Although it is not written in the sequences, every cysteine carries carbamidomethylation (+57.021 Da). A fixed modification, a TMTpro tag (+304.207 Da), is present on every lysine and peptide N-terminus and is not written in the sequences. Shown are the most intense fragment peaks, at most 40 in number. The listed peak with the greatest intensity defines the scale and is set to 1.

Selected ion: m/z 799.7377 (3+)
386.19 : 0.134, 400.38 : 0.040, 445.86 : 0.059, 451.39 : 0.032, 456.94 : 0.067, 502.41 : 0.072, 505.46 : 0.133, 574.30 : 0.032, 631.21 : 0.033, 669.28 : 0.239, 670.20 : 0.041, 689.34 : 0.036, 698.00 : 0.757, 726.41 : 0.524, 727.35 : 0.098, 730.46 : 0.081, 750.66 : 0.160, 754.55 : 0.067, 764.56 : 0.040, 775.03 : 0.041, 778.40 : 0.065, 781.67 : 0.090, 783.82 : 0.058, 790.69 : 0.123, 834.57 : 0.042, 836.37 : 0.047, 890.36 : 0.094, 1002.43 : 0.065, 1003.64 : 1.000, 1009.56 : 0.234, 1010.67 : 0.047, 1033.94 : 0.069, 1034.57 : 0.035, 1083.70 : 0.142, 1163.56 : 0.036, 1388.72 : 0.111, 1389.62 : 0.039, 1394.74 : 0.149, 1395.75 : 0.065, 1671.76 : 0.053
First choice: GPDGVCIPCQPGEPGQLVGR, probability 0.90
Modifications: only the fixed ones | Molecular formula: C95[13C]7H166N28[15N]2O32S2 | Matched intensity: 76% | Bonds covered: 9 of 19 | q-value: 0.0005 | From protein: Long-chain fatty acid transport protein 4 (SLC27A4, Q6P1M0) | Taxon: Homo sapiens | Neutral mass: 2396.191 Da | Residues the ladder does not order: G1-D3, G4-V5, P8-Q10, G12-E13, P14-L17, G19-R20
Peak assignments: 726.41: y7 | 456.94: y9^2+ | 1009.56: y10 | 505.46: y10^2+ | 1394.74: y13 | 698.00: y13^2+ | 754.55: y14^2+ | 834.57: y15^2+ | 574.30: b3 | 730.46: b5 | 890.36: b6 | 445.86: b6^2+ | 1003.64: b7 | 502.41: b7^2+ | 1388.72: b10 | 1671.76: b13 | 836.37: b13^2+ | 1033.94: b17^2+ | 1083.70: b18^2+ | 727.35: y7 13C | 1010.67: y10 13C | 1389.62: b10 13C | 1395.75: y13 13C

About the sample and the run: The analysed material came from Homo sapiens. Sample details: material: cultured cells; health: pancreatic ductal adenocarcinoma (KRAS mutant); extract: total peptides (global proteome); multiplexed conditions: SCH772984 1 uM vs vehicle (DMSO), 1 h and 24 h; fraction: 15. Proteins were cut into peptides with trypsin. Mass spectrometer: Orbitrap Fusion Lumos. Fragmentation method: CID. Fragment masses are of low resolution, good to about 0.5 m/z.